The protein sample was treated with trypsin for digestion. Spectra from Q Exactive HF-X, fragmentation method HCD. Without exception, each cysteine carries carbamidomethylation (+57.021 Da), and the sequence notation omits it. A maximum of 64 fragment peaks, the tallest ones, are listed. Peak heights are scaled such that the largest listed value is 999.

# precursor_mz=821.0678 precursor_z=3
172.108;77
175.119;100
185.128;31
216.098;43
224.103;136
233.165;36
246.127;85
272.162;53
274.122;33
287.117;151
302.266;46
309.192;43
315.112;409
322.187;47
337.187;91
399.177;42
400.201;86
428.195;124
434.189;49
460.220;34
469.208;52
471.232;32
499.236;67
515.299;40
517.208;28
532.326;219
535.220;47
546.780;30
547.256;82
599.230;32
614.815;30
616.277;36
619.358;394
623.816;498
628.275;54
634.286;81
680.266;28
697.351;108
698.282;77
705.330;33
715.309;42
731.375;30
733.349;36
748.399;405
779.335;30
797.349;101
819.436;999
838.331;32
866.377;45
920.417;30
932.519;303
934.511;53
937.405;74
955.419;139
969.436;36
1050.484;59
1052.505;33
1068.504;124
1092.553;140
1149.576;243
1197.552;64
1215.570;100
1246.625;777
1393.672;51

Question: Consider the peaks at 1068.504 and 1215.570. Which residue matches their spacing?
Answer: The peaks are 147.066 apart, matching phenylalanine (F) with residue mass 147.068.

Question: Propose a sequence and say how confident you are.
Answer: YSSGGM[+15.9949]VVSALFPGCIAESPLFR [0.99]

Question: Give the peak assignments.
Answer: y1 at 175.119; int. AL at 185.128; int. CI-CO at 246.127; int. SAL at 272.162; int. CI at 274.122; int. PGC at 315.112; y2 at 322.187; int. PGCI at 428.195; int. PGCIA at 499.236; y4-NH3 at 515.299; y4 at 532.326; y9++ at 546.780; y11-H2O++ at 614.815; y5 at 619.358; y11++ at 623.816; int. PGCIAE at 628.275; b7-CH4SO at 634.286; b7-H2O at 680.266; y12++ at 697.351; b7 at 698.282; y6-NH3 at 731.375; b8-CH4SO at 733.349; y6 at 748.399; b8-H2O at 779.335; b8 at 797.349; y7 at 819.436; b9-H2O at 866.377; y8 at 932.519; b10-H2O at 937.405; b10 at 955.419; b11-H2O at 1050.484; b11 at 1068.504; y9 at 1092.553; y10 at 1149.576; b12-H2O at 1197.552; b12 at 1215.570; y11 at 1246.625